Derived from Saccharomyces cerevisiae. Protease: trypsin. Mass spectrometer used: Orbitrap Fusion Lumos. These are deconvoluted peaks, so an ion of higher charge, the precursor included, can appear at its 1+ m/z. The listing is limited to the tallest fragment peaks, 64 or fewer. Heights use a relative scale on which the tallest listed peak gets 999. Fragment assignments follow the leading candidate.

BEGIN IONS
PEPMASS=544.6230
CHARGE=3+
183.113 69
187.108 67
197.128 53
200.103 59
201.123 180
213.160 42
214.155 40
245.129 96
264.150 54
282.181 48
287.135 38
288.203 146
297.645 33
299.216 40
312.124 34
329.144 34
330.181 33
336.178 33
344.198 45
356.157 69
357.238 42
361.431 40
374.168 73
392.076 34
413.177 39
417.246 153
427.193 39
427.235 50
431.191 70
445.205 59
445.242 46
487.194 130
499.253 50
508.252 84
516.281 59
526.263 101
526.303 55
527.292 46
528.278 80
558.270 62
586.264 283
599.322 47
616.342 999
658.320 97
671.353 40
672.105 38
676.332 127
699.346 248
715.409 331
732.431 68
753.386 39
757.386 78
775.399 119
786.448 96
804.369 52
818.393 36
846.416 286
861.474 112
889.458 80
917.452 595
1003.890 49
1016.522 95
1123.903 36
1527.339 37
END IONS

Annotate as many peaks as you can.
- 288.203: y2 +LR
- 417.246: y3 +E
- 616.342: y5 +AQ
- 715.409: y6 +V
- 786.448: y7 +A
- 487.194: b4
- 586.264: b5 +V
- 699.346: b6 +L
- 846.416: b7 +F
- 917.452: b8 +A
- 1016.522: b9 +V
- 527.292: y4-H2O
- 528.278: y4-NH3
- 264.150: y4-H2O 2+
- 558.270: a5
- 671.353: a6
- 889.458: a8
- 200.103: internal AQ
- 213.160: internal VL
- 329.144: internal AQE

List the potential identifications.
SDFHVLFAVAQELR (99%)

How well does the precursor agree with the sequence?
The theoretical value, m/z 544.6229, yields a relative error of +0.3 ppm.

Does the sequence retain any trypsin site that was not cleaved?
Missed sites: 0.

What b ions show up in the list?
b4, b5, b6, b7, b8 and b9.

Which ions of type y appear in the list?
y2, y3, y5, y6 and y7.